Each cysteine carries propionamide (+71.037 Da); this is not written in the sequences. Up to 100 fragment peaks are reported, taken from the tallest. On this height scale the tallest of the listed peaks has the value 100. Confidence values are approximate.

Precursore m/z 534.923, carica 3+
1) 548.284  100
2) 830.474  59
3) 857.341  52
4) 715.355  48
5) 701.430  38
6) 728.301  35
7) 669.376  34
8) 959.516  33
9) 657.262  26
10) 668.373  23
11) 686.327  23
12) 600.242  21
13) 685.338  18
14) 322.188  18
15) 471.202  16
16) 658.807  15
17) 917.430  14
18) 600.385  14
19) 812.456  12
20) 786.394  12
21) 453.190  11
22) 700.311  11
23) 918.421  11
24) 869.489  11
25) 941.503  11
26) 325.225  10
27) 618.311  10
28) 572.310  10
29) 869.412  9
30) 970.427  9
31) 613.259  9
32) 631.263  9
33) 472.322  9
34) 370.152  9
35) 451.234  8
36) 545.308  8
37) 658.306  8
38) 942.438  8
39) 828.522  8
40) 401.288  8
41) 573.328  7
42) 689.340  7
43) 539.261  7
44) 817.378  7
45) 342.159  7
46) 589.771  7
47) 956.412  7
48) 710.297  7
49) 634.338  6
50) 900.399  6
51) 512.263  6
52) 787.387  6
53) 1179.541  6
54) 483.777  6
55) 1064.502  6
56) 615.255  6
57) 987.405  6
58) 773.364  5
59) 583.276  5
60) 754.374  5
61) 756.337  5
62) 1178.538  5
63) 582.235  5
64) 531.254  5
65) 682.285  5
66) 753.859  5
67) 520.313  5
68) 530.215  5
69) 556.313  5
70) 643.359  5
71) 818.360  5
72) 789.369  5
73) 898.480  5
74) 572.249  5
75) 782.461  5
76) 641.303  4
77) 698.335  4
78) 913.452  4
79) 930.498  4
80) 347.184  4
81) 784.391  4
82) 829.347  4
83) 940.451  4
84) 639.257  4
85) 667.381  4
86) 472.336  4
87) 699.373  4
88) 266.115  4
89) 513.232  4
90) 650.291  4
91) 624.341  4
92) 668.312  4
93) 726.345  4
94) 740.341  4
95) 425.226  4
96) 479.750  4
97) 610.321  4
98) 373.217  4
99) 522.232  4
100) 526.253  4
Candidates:
* SSIHNFMTHPEFR: 0.99
PTMs: none
Calculated monoisotopic mass: 1601.7409 Da
Cleavages seen: 9 of 12
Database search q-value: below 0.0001
Protein match: Plasma membrane calcium-transporting ATPase 1 (ATP2B1, P20020)
Protein's organism: Homo sapiens
Measured neutral mass: 1601.747 Da
Order taken from the database: S1-I3, F12-R13
Peak labels:
  322.188 y2
  451.234 y3
  548.284 y4
  685.338 y5
  786.394 y6
  917.430 y7
  1064.502 y8
  1178.538 y9
  589.771 y9^2
  658.306 y10^2
  539.261 b5
  686.327 b6
  817.378 b7
  918.421 b8
  531.254 y4-NH3
  522.232 b5-NH3
  668.312 b6-H2O
  900.399 b8-H2O
  789.369 a7
  512.263 int. IHNF
  1179.541 y9 13C

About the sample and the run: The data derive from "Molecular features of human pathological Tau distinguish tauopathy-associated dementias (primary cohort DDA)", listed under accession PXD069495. The origin of the sample is Homo sapiens. Experimental condition: material: cerebral cortex; clinical group: chronic traumatic encephalopathy; extract: sarkosyl-insoluble fraction. Digestion enzyme: trypsin. Instrument = timsTOF Pro.